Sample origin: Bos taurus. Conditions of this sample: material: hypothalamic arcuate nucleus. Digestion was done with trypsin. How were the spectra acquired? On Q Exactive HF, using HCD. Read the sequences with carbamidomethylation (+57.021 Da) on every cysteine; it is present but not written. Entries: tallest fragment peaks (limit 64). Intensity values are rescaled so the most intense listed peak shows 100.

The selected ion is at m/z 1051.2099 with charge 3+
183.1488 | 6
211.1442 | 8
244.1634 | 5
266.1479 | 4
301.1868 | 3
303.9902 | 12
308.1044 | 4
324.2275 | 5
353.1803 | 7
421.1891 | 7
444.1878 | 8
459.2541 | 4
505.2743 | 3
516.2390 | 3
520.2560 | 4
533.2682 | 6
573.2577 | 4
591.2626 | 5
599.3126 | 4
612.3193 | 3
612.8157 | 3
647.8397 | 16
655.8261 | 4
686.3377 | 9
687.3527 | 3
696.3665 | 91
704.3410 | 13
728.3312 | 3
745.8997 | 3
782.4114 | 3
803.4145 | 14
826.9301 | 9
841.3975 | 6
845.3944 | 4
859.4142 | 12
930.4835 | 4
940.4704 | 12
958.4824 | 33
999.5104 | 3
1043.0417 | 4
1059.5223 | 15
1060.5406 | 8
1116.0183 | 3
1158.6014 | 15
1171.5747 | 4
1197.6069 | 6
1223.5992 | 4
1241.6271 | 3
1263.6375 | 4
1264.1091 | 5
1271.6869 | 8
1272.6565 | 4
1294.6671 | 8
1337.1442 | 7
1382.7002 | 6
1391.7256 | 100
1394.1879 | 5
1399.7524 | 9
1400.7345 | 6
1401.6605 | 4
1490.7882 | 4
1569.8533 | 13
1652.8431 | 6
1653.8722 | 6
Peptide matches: {"VLSGSGSEAAVPSVCFLVPPPNQEALEAVAR": 0.90}
Modifications: only the fixed ones
Molecular formula: C138H223N37O45S
Theoretical neutral mass: 3150.6019 Da
Precursor error: +1.9 ppm
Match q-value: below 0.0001
From protein: Plectin (PLEC, A0A3Q1MRS3)
Protein's organism: Bos taurus
Fragment assignments:
- 308.1044: CF internal
- 421.1891: CFL internal
- 444.1878: PSVC internal
- 520.2560: VCFL internal
- 599.3126: y11 2+
- 647.8397: y12 2+
- 687.3527: y13-H2O 2+
- 696.3665: y13 2+
- 704.3410: PSVCFL internal
- 745.8997: y14 2+
- 841.3975: b10-H2O
- 859.4142: b10
- 930.4835: a11
- 940.4704: b11-H2O
- 958.4824: b11
- 1197.6069: y11
- 1241.6271: b14
- 1294.6671: y12
- 1391.7256: y13
- 1401.6605: b15
- 1490.7882: y14
Further peaks fit a co-eluting peptide: FTANVGIQIVGDDLTVTNPK [z=2] - y2 244.1634, y4 459.2541, b5 533.2682, y10 1059.5223, y11 1158.6014, y12 1271.6869, y15 1569.8533